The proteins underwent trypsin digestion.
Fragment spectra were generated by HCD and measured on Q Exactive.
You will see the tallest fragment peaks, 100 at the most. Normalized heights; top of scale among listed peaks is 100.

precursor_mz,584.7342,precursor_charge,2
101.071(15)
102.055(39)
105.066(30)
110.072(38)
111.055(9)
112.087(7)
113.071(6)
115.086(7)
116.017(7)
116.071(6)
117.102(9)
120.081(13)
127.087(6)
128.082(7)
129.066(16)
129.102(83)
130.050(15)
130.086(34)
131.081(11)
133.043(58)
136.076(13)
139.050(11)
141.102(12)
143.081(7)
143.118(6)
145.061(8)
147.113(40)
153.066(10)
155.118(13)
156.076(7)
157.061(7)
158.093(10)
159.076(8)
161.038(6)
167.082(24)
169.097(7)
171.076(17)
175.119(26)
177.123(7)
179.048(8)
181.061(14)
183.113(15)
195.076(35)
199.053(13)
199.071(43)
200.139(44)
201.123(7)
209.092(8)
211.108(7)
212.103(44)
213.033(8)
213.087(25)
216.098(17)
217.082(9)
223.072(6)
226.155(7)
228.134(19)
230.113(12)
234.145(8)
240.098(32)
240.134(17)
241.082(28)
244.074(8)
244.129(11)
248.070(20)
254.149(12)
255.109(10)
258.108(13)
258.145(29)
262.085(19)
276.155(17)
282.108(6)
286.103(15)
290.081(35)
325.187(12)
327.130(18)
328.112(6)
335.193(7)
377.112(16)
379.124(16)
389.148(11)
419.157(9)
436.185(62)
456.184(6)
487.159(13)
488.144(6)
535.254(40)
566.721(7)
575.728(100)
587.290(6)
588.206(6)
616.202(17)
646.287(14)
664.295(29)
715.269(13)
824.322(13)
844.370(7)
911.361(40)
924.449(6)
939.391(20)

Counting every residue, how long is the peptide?
Number of residues: 9.

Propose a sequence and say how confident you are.
QESC[Carbamidomethyl]EVC[Carbamidomethyl]EK (confidence 0.99)

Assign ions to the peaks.
a1	101.071
immonium E	102.055
y1-H2O	129.102
y1-NH3	130.086
immonium C(cam)	133.043
y1	147.113
a2	230.113
b2-H2O	240.098
b2-NH3	241.082
b2	258.108
y2-H2O	258.145
y2	276.155
b3-H2O	327.130
b3-NH3	328.112
internal ESC[Carbamidomethyl]	377.112
internal C[Carbamidomethyl]EV	389.148
y3-NH3	419.157
y3	436.185
y7++	456.184
b4-H2O	487.159
b4-NH3	488.144
y4	535.254
precursor-H2O++	575.728
b5-H2O	616.202
y5-H2O	646.287
y5	664.295
b6-H2O	715.269
y6	824.322
y7	911.361

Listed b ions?
b2.

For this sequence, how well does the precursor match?
The theoretical value, m/z 584.7341, yields a relative error of +0.2 ppm.